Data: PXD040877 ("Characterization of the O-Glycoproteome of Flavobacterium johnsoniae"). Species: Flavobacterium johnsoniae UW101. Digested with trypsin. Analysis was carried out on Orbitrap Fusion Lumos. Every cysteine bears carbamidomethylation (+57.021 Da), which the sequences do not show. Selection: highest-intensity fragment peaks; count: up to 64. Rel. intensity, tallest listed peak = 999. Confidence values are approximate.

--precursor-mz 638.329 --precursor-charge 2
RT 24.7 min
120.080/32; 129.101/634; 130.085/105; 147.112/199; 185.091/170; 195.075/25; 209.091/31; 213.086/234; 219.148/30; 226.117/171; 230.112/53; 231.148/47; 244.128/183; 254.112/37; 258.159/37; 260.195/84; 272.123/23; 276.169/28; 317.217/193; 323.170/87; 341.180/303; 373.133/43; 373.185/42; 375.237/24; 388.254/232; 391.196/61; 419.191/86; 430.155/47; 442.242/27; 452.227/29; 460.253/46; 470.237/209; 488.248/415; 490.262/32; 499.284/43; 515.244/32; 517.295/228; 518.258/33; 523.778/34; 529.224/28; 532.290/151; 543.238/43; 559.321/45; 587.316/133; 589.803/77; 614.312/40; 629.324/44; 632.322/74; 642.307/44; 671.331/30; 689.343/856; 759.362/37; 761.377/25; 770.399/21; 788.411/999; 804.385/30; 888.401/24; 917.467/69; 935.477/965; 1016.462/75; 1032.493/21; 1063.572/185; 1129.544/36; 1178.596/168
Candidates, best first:
- PDKFVGDEAGLK (firm, 99%)
Monoisotopic mass: 1274.6507 Da | Explained intensity: 91% | Bonds covered: 11 of 11 | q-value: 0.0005
Peak labels:
120.080/32 [immonium F]; 129.101/634 [y1-H2O+]; 130.085/105 [y1-NH3+]; 147.112/199 [y1+]; 185.091/170 [a2+]; 195.075/25 [b2-H2O+]; 209.091/31 [none]; 213.086/234 [b2+]; 219.148/30 [none]; 226.117/171 [none]; 230.112/53 [none]; 231.148/47 [none]; 244.128/183 [internal DK]; 254.112/37 [none]; 258.159/37 [none]; 260.195/84 [y2+]; 272.123/23 [internal VGD]; 276.169/28 [internal KF]; 317.217/193 [y3+]; 323.170/87 [b3-H2O+]; 341.180/303 [b3+]; 373.133/43 [internal GDEA]; 373.185/42 [none]; 375.237/24 [internal KFV]; 388.254/232 [y4+]; 391.196/61 [internal DKF]; 419.191/86 [internal FVGD]; 430.155/47 [none]; 442.242/27 [none]; 452.227/29 [none]; 460.253/46 [a4+]; 470.237/209 [b4-H2O+]; 488.248/415 [b4+]; 490.262/32 [internal DKFV]; 499.284/43 [y5-H2O+]; 515.244/32 [none]; 517.295/228 [y5+]; 518.258/33 [none]; 523.778/34 [y10-NH3++]; 529.224/28 [none]; 532.290/151 [y10++]; 543.238/43 [none]; 559.321/45 [a5+]; 587.316/133 [b5+]; 589.803/77 [y11++]; 614.312/40 [y6-H2O+]; 629.324/44 [p-H2O++]; 632.322/74 [y6+]; 642.307/44 [none]; 671.331/30 [y7-H2O+]; 689.343/856 [y7+]; 759.362/37 [b7+]; 761.377/25 [none]; 770.399/21 [y8-H2O+]; 788.411/999 [y8+]; 804.385/30 [none]; 888.401/24 [b8+]; 917.467/69 [y9-H2O+]; 935.477/965 [y9+]; 1016.462/75 [b10+]; 1032.493/21 [none]; 1063.572/185 [y10+]; 1129.544/36 [b11+]; 1178.596/168 [y11+]